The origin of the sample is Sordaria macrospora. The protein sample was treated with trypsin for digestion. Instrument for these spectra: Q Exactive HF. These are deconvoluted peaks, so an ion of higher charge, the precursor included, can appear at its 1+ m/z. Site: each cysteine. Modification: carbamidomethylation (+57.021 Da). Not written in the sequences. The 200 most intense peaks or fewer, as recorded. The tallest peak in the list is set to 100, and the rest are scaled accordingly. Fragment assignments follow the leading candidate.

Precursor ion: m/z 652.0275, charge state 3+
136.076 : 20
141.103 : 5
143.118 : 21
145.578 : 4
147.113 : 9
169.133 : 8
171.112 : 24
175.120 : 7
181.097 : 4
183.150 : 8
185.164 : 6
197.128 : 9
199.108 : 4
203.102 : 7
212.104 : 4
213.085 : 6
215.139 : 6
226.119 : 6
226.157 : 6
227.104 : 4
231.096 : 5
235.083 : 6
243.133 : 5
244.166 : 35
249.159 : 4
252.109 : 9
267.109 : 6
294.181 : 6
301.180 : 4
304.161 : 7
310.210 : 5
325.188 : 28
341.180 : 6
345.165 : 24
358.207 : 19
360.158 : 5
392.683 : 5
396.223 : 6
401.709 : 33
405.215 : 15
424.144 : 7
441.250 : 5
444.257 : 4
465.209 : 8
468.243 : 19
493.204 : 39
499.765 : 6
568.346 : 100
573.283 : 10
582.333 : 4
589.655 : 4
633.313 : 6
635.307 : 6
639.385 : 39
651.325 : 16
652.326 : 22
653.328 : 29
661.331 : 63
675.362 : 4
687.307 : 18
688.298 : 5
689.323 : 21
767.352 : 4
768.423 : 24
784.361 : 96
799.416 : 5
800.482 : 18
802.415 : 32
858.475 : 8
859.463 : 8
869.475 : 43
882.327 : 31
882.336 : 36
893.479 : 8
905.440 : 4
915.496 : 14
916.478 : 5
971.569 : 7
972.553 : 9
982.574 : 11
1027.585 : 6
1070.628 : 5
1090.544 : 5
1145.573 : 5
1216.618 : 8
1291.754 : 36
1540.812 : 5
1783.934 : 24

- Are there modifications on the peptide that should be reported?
  No, none to report.

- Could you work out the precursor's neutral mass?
  1953.061 Da, i.e. (m/z − 1.00728) × 3.

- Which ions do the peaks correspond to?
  [(147.113, "y1 +K"), (244.166, "y2 +P"), (358.207, "y3 +N"), (568.346, "y5 +PI"), (639.385, "y6 +A"), (768.423, "y7 +E"), (869.475, "y8 +T"), (982.574, "y9 +L"), (1291.754, "y12 +PVL"), (1783.934, "y16"), (171.112, "b2 +VA"), (226.157, "y2-H2O"), (341.180, "y3-NH3"), (1540.812, "y14-NH3"), (143.118, "a2"), (310.210, "int(PVL)"), (325.188, "int(PIN)"), (396.223, "int(APIN)"), (493.204, "int(PEEH)"), (689.323, "int(PEEHPV)")]

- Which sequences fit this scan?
    VAPEEHPVLLTEAPINPK [99%]

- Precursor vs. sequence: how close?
  Theoretical m/z 652.0263; mass error +1.8 ppm.

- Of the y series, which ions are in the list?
  y1, y2, y3, y5, y6, y7, y8, y9, y12 and y16.